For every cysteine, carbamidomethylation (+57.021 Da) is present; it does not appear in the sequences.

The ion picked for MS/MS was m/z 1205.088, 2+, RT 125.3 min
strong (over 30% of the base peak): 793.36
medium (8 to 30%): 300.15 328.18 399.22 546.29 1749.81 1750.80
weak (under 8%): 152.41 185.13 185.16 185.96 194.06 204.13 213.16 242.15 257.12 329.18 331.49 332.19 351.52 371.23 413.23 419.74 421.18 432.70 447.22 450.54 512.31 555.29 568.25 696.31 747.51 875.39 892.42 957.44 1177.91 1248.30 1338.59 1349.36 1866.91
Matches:
* VLDALFPSVQGGTCAVPGAFGCGK as its M+1 isotope | confident
Bonds covered: 12 of 23 | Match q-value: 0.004 | Precursor neutral mass: 2408.161 Da (M+1 peak)
Peaks accounted for: int(AL) (185.13), a2 (185.16), y2 (204.13), b2 (213.16), int(LDA) (300.15), b3 (328.18), int(ALF) (332.19), b4 (399.22), y4 (421.18), int(DALF) (447.22), b5 (512.31), y5 (568.25), y7 (696.31), y8 (793.36), y18 2+ (875.39), y9 (892.42), y14 (1338.59), y18 (1749.81), y18 13C (1750.80)

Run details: Proteolytic enzyme: trypsin. Peptides were fragmented with HCD and the spectra were recorded on Q Exactive.